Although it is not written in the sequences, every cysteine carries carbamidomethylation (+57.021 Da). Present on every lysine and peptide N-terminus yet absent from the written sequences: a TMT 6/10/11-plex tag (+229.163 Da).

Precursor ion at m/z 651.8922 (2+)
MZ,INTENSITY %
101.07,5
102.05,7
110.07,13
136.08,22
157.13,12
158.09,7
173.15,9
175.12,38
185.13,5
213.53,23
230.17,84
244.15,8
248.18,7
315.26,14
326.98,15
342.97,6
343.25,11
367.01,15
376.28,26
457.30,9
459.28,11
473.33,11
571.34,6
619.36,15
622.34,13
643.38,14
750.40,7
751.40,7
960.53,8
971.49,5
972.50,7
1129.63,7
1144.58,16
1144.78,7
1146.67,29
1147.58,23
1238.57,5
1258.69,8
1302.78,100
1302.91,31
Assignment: INNQVEK, probability 0.90
Mods: only the fixed ones
Elemental formula: C51[13C]8H101N13[15N]2O17
Mass error: -0.8 ppm
Cleavages seen: 4 of 6
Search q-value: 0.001
Measured neutral mass: 1301.770 Da
Interpreted peaks:
mz,ion
101.07,imm. Q
102.05,imm. E
230.17,intact tag
315.26,a1
343.25,b1
376.28,y1
457.30,b2
571.34,b3
643.38,precursor-NH3^2
960.53,y6
1302.78,precursor

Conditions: Species: Homo sapiens. Proteins were proteolysed with trypsin. The spectra were recorded on Q Exactive HF-X. The peak lists were processed by MaxQuant, which moves fragments of known charge to their 1+ m/z.